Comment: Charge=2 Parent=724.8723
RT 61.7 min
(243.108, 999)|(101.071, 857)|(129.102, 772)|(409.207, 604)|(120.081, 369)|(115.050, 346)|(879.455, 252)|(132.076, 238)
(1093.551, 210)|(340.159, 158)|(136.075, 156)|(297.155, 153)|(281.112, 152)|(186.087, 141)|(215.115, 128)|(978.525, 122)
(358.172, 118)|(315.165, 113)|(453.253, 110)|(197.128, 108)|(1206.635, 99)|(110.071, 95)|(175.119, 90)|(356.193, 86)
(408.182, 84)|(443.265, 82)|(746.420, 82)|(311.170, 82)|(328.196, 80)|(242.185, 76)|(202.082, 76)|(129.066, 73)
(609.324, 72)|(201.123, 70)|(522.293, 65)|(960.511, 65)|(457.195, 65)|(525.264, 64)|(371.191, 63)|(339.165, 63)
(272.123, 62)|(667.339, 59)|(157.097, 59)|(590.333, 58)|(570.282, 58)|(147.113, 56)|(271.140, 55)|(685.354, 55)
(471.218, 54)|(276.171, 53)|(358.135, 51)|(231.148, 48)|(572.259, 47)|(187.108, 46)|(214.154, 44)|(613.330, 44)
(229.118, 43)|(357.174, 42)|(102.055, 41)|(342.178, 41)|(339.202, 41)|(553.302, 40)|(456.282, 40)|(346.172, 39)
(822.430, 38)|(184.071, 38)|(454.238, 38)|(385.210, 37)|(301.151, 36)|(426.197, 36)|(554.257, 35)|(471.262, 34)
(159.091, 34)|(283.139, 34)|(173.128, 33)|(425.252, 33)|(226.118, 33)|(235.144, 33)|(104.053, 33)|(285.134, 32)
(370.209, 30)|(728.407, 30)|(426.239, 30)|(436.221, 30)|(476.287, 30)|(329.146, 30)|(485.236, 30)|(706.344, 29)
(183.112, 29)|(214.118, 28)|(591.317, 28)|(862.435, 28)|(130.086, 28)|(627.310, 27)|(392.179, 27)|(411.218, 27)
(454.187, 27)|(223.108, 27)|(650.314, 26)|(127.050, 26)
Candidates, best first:
  GGQIDVGVNSIKFD | confident, 99%
Modifications: none
Formula: C63H101N17O22
Error: -0.5 ppm
Bond coverage: 10 of 13
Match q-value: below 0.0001
Protein: Nopp140, isoform B (Nopp140, Q7KTV5)
Protein's organism: Drosophila melanogaster
Ions assigned:
| m/z | ion |
|---|---|
| 101.071 | Imm-Q |
| 115.050 | b2 |
| 120.081 | Imm-F |
| 215.115 | a3 |
| 243.108 | b3 |
| 271.140 | internal GVN |
| 272.123 | internal DVG |
| 281.112 | y2 |
| 283.139 | internal VNS-H2O |
| 297.155 | internal NSI-H2O |
| 301.151 | internal VNS |
| 315.165 | internal NSI |
| 328.196 | a4 |
| 339.165 | b4-NH3 |
| 356.193 | b4 |
| 357.174 | internal QID |
| 358.172 | internal GVNS |
| 370.209 | internal VGVN |
| 371.191 | internal DVGV |
| 385.210 | internal IDVG |
| 392.179 | y3-NH3 |
| 409.207 | y3 |
| 471.218 | b5 |
| 476.287 | internal SIKF |
| 522.293 | y4 |
| 570.282 | b6 |
| 591.317 | y5-H2O |
| 609.324 | y5 |
| 627.310 | b7 |
| 706.344 | y6-NH3 |
| 822.430 | y7 |
| 862.435 | y8-NH3 |
| 879.455 | y8 |
| 960.511 | y9-H2O |
| 978.525 | y9 |
| 1093.551 | y10 |
| 1206.635 | y11 |

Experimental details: The analysed material came from Drosophila melanogaster. The protease here was trypsin. Fragmentation by HCD; spectra measured on Q Exactive.